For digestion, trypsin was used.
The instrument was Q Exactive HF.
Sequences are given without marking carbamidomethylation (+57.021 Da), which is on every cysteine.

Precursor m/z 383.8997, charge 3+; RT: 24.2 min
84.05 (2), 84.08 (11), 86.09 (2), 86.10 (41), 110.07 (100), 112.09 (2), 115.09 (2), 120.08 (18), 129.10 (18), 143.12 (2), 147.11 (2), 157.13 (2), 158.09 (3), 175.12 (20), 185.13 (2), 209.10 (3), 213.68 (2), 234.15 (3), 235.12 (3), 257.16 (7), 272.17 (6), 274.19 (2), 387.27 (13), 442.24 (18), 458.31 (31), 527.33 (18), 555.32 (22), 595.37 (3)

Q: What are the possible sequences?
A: RLDGIHALVR
How sure: near certain
Runners-up: none

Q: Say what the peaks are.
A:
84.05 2 unknown
84.08 11 unknown
86.09 2 unknown
86.10 41 L/I immonium
110.07 100 H immonium
112.09 2 R-NH3 immonium
115.09 2 unknown
120.08 18 unknown
129.10 18 unknown
143.12 2 unknown
147.11 2 unknown
157.13 2 int. AL-CO
158.09 3 y1-NH3
175.12 20 y1
185.13 2 int. AL
209.10 3 int. HA
213.68 2 unknown
234.15 3 unknown
235.12 3 unknown
257.16 7 y2-NH3
272.17 6 unknown
274.19 2 y2
387.27 13 y3
442.24 18 b4
458.31 31 y4
527.33 18 unknown
555.32 22 b5
595.37 3 y5

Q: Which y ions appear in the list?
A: y1, y2, y3, y4 and y5.

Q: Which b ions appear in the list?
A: b4 and b5.

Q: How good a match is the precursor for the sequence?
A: The m/z calculates to 383.8999, so the error is -0.5 ppm.